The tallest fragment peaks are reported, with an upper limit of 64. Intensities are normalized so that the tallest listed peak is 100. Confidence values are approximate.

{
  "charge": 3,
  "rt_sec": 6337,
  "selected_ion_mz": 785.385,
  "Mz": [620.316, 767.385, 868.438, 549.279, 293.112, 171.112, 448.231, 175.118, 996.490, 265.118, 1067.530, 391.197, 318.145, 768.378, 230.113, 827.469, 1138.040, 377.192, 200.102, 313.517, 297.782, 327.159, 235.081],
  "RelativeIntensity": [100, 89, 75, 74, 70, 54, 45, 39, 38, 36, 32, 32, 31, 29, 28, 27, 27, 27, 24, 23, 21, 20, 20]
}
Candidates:
* AVTSFYNLVYEAQTFATAMAR: 99%
Modifications: none; Monoisotopic mass: 2353.1413 Da; Bond coverage: 10 of 20; Protein match: Uncharacterized protein (NITMOv2_0252, A0A0K2G6U1); Species: Nitrospira moscoviensis; Observed mass: 2353.133 Da; Residues the ladder does not order: A1-V2, T3-E11, M19-A20
Peak labels: {"b2": 171.112, "y1": 175.118, "int AQ": 200.102, "int QT": 230.113, "int YE-CO": 265.118, "int YE": 293.112, "y3": 377.192, "int YNL": 391.197, "y4": 448.231, "y5": 549.279, "y6": 620.316, "y7": 767.385, "y8": 868.438, "y9": 996.490, "y10": 1067.530}

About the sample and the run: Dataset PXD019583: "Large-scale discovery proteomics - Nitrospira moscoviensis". Sample: Nitrospira moscoviensis. Sample conditions: run type: fraction series; strain: M-1; genome: NZ_CP011801.1; material: cells; medium: NOB mineral salts medium with nitrite; setting: membrane bioreactor, steady state; extract: soluble protein fraction, high pH reversed-phase fractionated; fraction: high pH fraction 1. Digestion protease: trypsin. What were the spectra measured on? Q Exactive.